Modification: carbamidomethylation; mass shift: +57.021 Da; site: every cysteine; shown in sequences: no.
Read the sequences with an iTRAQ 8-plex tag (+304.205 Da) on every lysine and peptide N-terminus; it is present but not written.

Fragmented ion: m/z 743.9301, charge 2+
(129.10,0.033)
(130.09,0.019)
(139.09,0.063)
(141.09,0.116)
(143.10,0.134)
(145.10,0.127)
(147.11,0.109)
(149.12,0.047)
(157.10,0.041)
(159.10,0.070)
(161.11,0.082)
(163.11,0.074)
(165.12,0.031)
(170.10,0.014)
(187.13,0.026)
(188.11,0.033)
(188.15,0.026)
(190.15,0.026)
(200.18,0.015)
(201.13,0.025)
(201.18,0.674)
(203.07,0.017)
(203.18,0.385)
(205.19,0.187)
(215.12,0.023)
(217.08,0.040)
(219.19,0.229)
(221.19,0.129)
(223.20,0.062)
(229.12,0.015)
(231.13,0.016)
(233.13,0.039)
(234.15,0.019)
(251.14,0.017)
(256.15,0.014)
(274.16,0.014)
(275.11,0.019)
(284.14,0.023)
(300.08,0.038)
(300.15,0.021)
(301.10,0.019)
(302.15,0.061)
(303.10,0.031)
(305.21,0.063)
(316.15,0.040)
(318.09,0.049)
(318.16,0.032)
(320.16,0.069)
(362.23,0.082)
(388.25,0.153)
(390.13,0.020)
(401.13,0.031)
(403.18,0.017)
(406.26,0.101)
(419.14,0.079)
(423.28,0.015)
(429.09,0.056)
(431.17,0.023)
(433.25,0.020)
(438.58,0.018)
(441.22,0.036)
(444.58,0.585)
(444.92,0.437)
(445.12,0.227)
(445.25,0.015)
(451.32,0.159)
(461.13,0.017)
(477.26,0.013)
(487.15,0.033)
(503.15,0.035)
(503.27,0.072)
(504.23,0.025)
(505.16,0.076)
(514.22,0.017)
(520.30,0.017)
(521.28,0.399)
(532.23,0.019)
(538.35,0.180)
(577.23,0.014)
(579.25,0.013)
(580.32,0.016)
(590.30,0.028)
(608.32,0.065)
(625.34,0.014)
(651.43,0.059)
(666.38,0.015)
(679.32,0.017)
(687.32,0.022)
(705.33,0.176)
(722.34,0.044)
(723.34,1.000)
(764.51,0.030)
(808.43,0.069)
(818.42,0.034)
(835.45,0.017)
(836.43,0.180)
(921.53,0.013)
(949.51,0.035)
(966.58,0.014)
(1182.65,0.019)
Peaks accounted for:
451.32 → y1 +K
538.35 → y2 +S
651.43 → y3 +I
764.51 → y4 +I
966.58 → y6 +SD
406.26 → b1 +T
521.28 → b2 +D
608.32 → b3 +S
723.34 → b4 +D
836.43 → b5 +I
949.51 → b6 +I
503.27 → b2-H2O
590.30 → b3-H2O
705.33 → b4-H2O
818.42 → b5-H2O
580.32 → a3
808.43 → a5
921.53 → a6
300.08 → internal-DSD-H2O
316.15 → internal-SDI
318.09 → internal-DSD
431.17 → internal-DSDI
305.21 → intact tag
Putative IDs:
- TDSDIISK - 99%
Mods: only the fixed ones; Elemental formula: C50[13C]14H111N15[15N]2O22; Matched intensity: 34%; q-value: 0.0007; Measured neutral mass: 1485.846 Da

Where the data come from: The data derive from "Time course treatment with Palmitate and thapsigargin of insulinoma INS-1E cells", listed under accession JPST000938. This one is from Rattus rattus. Conditions of this sample: material: INS-1E insulinoma cells; strain: INS-1E. Proteins were subjected to digestion with trypsin. The spectra come from LTQ Orbitrap Velos, and fragmentation was by HCD.